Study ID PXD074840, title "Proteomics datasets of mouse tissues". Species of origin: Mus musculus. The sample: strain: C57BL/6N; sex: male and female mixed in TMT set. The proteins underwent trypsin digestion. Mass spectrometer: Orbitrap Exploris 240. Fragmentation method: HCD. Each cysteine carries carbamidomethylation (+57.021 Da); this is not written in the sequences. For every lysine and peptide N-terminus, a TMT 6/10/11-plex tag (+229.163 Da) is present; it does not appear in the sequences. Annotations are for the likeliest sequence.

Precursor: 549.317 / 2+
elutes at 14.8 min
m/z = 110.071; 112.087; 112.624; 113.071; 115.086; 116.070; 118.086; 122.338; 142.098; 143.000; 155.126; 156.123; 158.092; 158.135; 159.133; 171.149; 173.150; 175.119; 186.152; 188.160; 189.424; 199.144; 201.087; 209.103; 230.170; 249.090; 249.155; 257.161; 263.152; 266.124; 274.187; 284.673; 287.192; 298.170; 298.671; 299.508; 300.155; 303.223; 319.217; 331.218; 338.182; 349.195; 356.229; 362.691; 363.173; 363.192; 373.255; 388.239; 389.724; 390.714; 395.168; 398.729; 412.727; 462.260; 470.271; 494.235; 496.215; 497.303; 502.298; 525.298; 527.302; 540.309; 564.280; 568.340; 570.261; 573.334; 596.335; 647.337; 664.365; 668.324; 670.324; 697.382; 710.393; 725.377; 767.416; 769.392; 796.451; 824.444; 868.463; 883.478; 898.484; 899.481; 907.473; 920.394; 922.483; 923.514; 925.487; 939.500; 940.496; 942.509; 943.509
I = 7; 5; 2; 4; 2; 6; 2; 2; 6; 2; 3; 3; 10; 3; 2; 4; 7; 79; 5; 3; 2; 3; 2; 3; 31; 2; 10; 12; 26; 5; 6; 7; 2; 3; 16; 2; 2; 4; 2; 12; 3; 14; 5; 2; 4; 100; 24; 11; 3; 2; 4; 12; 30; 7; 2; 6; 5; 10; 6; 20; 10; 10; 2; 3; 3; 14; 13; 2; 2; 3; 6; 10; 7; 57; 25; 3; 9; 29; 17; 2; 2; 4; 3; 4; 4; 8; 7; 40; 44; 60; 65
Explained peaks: 175.119 [y1 +R] | 274.187 [y2 +V] | 373.255 [y3 +V] | 502.298 [y4 +E] | 573.334 [y5 +A] | 710.393 [y6 +H] | 767.416 [y7 +G] | 331.218 [b1 +T] | 388.239 [b2 +G] | 525.298 [b3 +H] | 596.335 [b4 +A] | 298.671 [b4++] | 725.377 [b5 +E] | 363.192 [b5++] | 824.444 [b6 +V] | 412.727 [b6++] | 923.514 [b7 +V] | 462.260 [b7++] | 158.092 [y1-NH3] | 257.161 [y2-NH3] | 356.229 [y3-NH3] | 303.223 [a1] | 497.303 [a3] | 568.340 [a4] | 697.382 [a5] | 796.451 [a6] | 540.309 [p-H2O++] | 171.149 [internal VV-CO] | 199.144 [internal VV] | 201.087 [internal AE] | 209.103 [internal HA] | 266.124 [internal GHA] | 300.155 [internal AEV] | 395.168 [internal GHAE] | 110.071 [imm H] | 112.087 [imm R-NH3] | 230.170 [tag ion]
Best hit: TGHAEVVR
Estimated confidence: almost certain, 99%
Modifications: only the fixed ones
Bonds covered: 7 of 7
Protein match: Mitochondrial peptide methionine sulfoxide reductase (Msra, Q9D6Y7)
Neutral mass: 1096.619 Da
Order taken from the database: none